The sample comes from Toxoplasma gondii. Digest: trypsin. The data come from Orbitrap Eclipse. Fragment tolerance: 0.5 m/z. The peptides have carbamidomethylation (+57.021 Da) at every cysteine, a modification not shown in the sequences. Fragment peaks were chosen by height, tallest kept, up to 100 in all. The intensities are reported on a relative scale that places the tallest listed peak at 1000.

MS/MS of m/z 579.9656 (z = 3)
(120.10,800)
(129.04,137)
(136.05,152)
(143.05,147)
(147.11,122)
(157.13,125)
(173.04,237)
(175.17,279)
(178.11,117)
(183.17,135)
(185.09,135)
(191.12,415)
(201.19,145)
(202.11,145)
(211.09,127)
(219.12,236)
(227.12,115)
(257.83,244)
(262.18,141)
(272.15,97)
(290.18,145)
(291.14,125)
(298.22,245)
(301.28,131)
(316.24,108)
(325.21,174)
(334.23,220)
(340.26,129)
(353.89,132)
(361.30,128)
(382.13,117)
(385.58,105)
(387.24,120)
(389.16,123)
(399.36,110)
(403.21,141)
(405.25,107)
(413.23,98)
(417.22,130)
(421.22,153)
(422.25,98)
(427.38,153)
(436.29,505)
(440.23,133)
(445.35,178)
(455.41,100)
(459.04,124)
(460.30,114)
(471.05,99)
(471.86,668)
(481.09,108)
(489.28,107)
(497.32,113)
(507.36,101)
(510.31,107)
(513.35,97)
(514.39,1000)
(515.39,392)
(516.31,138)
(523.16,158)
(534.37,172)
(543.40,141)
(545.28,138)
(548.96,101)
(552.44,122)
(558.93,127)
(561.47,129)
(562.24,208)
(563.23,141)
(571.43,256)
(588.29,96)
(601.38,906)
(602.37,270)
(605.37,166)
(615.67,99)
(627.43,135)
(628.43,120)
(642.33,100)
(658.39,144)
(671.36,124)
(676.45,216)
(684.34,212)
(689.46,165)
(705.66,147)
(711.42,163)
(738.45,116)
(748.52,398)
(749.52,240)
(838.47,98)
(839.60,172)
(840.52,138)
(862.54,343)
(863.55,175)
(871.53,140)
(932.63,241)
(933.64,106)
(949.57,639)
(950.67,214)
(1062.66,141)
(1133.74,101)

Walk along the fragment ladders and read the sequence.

Taking the precursor at m/z 579.9656 with its charge of 3+, we get a neutral mass of 1736.875 Da.

The y ions, taken from the C-terminus, build up from water plus a proton (19.018):
y1 175.17: +156.15 = R
y 514.39: +339.22 = an unresolved gap
y 601.38: +86.99 = S
y 748.52: +147.14 = F
y 862.54: +114.02 = N
y 949.57: +87.03 = S
y 1062.66: +113.09 = L/I
y 1133.74: +71.08 = A
MH+ minus the last y ion: 604.14 = an unresolved gap

b ladder as read from the N-terminus, with a proton (1.007) as the base:
b2 219.12: +218.11 = a gap that fits A + F, or A + M(+15.99), or M + S (order open)
b3 334.23: +115.11 = D
b4 421.22: +86.99 = S
b5 534.37: +113.15 = L/I
b6 605.37: +71.00 = A
b7 676.45: +71.08 = A

Combined: [218.11]DSLAALSNFS[339.22]R. These steps give only the mass of each gap. Mass does not tell L from I, so L stands for either.

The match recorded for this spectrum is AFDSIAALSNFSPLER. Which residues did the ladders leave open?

- AF: calculated 218.106, observed 218.11
- PLE: calculated 339.179, observed 339.22
Its calculated mass is 1736.873 Da, and the precursor gives 1736.875.

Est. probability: 0.99
Interpreted peaks: 120.10 (immonium F) | 175.17 (y1) | 191.12 (a2) | 201.19 (b2-H2O) | 219.12 (b2) | 316.24 (b3-H2O) | 334.23 (b3) | 399.36 (y3-H2O) | 403.21 (b4-H2O) | 421.22 (b4) | 497.32 (y4-NH3) | 514.39 (y4) | 515.39 (y4 isotope) | 534.37 (b5) | 601.38 (y5) | 602.37 (y5 isotope) | 605.37 (b6) | 658.39 (b7-H2O) | 676.45 (b7) | 748.52 (y6) | 749.52 (y6 isotope) | 862.54 (y7) | 863.55 (y7 isotope) | 949.57 (y8) | 950.67 (y8 isotope) | 1062.66 (y9) | 1133.74 (y10)